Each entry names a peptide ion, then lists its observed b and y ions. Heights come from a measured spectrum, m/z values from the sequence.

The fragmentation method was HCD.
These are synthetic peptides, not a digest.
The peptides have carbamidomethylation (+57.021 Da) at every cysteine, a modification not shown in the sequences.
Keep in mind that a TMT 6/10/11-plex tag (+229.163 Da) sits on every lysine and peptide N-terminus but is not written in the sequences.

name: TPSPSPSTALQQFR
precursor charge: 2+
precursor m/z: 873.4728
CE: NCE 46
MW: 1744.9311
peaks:
175.119 (100) (y1+)
322.187 (13) (y2+)
331.218 (77) (b1+)
428.271 (2) (b2+)
432.240 (3) (y7++)
450.246 (10) (y3+)
515.303 (29) (b3+)
578.305 (12) (y4+)
691.389 (10) (y5+)
699.387 (35) (b5+)
708.367 (4) (y13++)
762.426 (14) (y6+)
863.473 (10) (y7+)
883.472 (3) (b7+)
950.505 (12) (y8+)
984.520 (4) (b8+)
1047.558 (19) (y9+)
1055.557 (4) (b9+)
1134.590 (6) (y10+)
1231.643 (8) (y11+)
1318.675 (4) (y12+)
1415.728 (8) (y13+)

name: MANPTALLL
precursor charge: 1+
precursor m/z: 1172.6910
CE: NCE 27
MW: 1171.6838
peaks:
361.211 (9) (b1+)
432.248 (15) (b2+)
546.291 (65) (b3+)
627.408 (12) (y6+)
643.344 (4) (b4+)
741.451 (3) (y7+)
744.391 (22) (b5+)
815.428 (62) (b6+)
928.512 (100) (b7+)
1041.596 (93) (b8+)

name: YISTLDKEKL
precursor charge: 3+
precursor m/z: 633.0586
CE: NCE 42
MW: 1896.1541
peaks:
132.102 (2) (y1+)
393.234 (100) (b1+)
488.334 (60) (y4++)
489.360 (39) (y2+)
506.318 (41) (b2+)
545.847 (8) (y5++)
593.350 (20) (b3+)
602.389 (6) (y6++)
618.402 (18) (y3+)
640.387 (7) (b7++)
652.913 (4) (y7++)
694.397 (17) (b4+)
696.429 (15) (y8++)
704.908 (6) (b8++)
752.971 (11) (y9++)
807.481 (9) (b5+)
922.508 (30) (b6+)
975.660 (4) (y4+)
1090.687 (4) (y5+)

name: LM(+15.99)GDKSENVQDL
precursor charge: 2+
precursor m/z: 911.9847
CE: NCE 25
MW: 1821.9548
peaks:
343.254 (11) (b1+)
375.187 (5) (y3+)
490.290 (5) (b2+)
553.818 (3) (b6++)
588.299 (1) (y5+)
618.339 (13) (b7++)
662.338 (28) (b4+)
675.360 (11) (b8++)
724.895 (27) (b9++)
788.924 (44) (b10++)
846.437 (100) (b11++)
1161.631 (19) (y8+)
1333.680 (2) (y10+)
1480.715 (3) (y11+)

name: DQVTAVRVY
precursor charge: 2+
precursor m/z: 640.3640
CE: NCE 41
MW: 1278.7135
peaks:
182.081 (51) (y1+)
281.150 (6) (y2+)
345.197 (54) (b1+)
437.251 (7) (y3+)
473.256 (64) (b2+)
500.293 (43) (b7++)
549.827 (5) (b8++)
572.324 (53) (b3+)
607.356 (11) (y5+)
673.372 (68) (b4+)
708.404 (23) (y6+)
744.409 (100) (b5+)
807.472 (18) (y7+)
843.477 (37) (b6+)
935.531 (88) (y8+)

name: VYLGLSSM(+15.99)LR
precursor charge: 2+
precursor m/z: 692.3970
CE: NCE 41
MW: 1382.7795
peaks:
175.119 (82) (y1+)
288.203 (30) (y2+)
329.239 (90) (b1+)
492.302 (73) (b2+)
528.281 (6) (y9++)
605.386 (37) (b3+)
662.407 (100) (b4+)
775.492 (39) (b5+)
862.524 (28) (b6+)
949.556 (17) (b7+)

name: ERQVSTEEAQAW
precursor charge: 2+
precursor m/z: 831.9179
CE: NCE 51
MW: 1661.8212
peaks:
205.097 (73) (y1+)
276.134 (8) (y2+)
359.213 (65) (b1+)
465.764 (16) (b6++)
515.314 (100) (b2+)
530.285 (35) (b7++)
594.807 (12) (b8++)
643.372 (12) (b3+)
742.441 (8) (b4+)
829.473 (4) (b5+)
930.521 (8) (b6+)
1059.563 (24) (b7+)
1188.606 (8) (b8+)

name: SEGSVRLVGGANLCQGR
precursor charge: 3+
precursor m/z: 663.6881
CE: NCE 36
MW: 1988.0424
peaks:
175.119 (39) (y1+)
232.140 (9) (y2+)
317.160 (2) (y5++)
317.202 (8) (b1+)
360.199 (8) (y3+)
374.182 (2) (y6++)
423.238 (51) (b6++)
446.245 (18) (b2+)
466.722 (1) (y9++)
520.230 (16) (y4+)
529.314 (11) (b8++)
557.825 (6) (b9++)
586.335 (12) (b10++)
590.298 (42) (b4+)
621.854 (22) (b11++)
650.849 (5) (y12++)
678.875 (94) (b12++)
689.367 (17) (b5+)
700.383 (5) (y13++)
735.417 (40) (b13++)
743.899 (5) (y14++)
747.357 (15) (y6+)
772.410 (45) (y15++)
815.433 (34) (b14++)
818.394 (9) (y7+)
836.931 (15) (y16++)
845.468 (2) (b6+)
875.415 (22) (y8+)
879.462 (17) (b15++)
907.973 (41) (b16++)
932.437 (100) (y9+)
1031.505 (47) (y10+)
1144.589 (40) (y11+)
1356.743 (2) (b12+)

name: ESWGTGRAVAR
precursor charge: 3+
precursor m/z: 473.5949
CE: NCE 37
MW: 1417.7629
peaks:
175.119 (100) (y1+)
246.156 (20) (y2+)
286.685 (4) (y5++)
315.196 (7) (y6++)
345.224 (22) (y3+)
359.213 (40) (b1+)
365.720 (5) (y7++)
394.230 (7) (y8++)
416.262 (64) (y4+)
446.245 (72) (b2+)
487.270 (13) (y9++)
502.262 (32) (b7++)
530.786 (62) (y10++)
537.780 (16) (b8++)
587.314 (21) (b9++)
622.833 (22) (b10++)
632.324 (81) (b3+)
689.346 (47) (b4+)
787.453 (6) (y8+)
790.393 (9) (b5+)
847.415 (7) (b6+)

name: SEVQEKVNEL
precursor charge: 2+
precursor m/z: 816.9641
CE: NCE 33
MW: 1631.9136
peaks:
317.202 (19) (b1+)
446.245 (26) (b2+)
545.313 (15) (b3+)
580.340 (28) (b6++)
629.874 (31) (b7++)
673.372 (15) (b4+)
686.895 (56) (b8++)
751.417 (100) (b9++)
802.414 (15) (b5+)
831.514 (12) (y5+)
960.556 (5) (y6+)
1088.615 (7) (y7+)
1187.683 (7) (y8+)
1316.726 (4) (y9+)

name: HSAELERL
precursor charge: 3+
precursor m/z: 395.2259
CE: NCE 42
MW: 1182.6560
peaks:
132.102 (6) (y1+)
184.118 (65) (b1++)
227.634 (25) (b2++)
288.203 (17) (y2+)
367.229 (100) (b1+)
417.246 (50) (y3+)
454.261 (22) (b2+)
525.298 (7) (b3+)
530.330 (18) (y4+)
659.372 (13) (y5+)
730.409 (3) (y6+)

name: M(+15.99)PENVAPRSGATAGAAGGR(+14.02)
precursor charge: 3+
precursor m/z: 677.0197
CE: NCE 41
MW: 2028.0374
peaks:
189.135 (41) (y1+)
223.130 (2) (y5++)
246.156 (5) (y2+)
303.178 (9) (y3+)
374.215 (8) (y4+)
377.206 (36) (b1+)
445.252 (6) (y5+)
502.273 (19) (y6+)
570.805 (11) (b8++)
571.805 (16) (y13++)
573.310 (18) (y7+)
603.301 (5) (b3+)
607.323 (12) (y14++)
656.858 (9) (y15++)
674.358 (17) (y8+)
678.351 (2) (b11++)
713.879 (29) (y16++)
717.344 (17) (b4+)
728.874 (3) (b12++)
745.395 (9) (y9+)
778.400 (9) (y17++)
792.904 (4) (b14++)
802.417 (31) (y10+)
816.412 (8) (b5+)
826.927 (100) (y18++)
828.422 (10) (b15++)
887.449 (6) (b6+)
889.449 (50) (y11+)

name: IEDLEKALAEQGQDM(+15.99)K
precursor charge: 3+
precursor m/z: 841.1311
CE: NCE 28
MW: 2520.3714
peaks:
523.311 (50) (y2+)
587.324 (50) (b3+)
685.918 (100) (b8++)
721.437 (50) (b9++)
785.958 (100) (b10++)
849.988 (50) (b11++)
1000.041 (100) (b14++)